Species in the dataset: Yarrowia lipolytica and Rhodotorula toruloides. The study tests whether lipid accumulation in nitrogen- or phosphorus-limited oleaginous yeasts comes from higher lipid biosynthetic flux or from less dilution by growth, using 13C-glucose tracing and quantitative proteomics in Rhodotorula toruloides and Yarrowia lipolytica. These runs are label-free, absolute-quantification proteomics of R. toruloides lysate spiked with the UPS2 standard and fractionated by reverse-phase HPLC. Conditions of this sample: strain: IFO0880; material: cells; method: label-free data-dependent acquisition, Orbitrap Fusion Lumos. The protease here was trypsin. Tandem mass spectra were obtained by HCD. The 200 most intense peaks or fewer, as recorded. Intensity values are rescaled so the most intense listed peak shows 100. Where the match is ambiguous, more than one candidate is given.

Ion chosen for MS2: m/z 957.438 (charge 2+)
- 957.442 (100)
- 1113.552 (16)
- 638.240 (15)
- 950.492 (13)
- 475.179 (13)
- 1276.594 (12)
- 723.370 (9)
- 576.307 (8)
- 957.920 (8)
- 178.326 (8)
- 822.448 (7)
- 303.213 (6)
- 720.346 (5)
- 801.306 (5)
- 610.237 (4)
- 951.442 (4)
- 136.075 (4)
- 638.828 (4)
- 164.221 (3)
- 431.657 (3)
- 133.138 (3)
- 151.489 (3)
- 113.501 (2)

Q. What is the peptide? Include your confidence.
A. [Gln->pyro-Glu]-QFTDYYYQVFSADRK (99%)

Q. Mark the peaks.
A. y2 +RK at 303.21, y5 +SAD at 576.31, y6 +F at 723.37, y7 +V at 822.45, y8 +Q at 950.49, y9 +Y at 1113.55, y10^2+ +Y at 638.83, y11^2+ +Y at 720.35, b4 at 475.18, b5 +Y at 638.24, b6 +Y at 801.31, Imm-Y at 136.08

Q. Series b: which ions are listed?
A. b4, b5 and b6.

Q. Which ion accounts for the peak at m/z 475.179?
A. The ion b4 accounts for m/z 475.179: the first 4 residues (QFTD), charge 1+.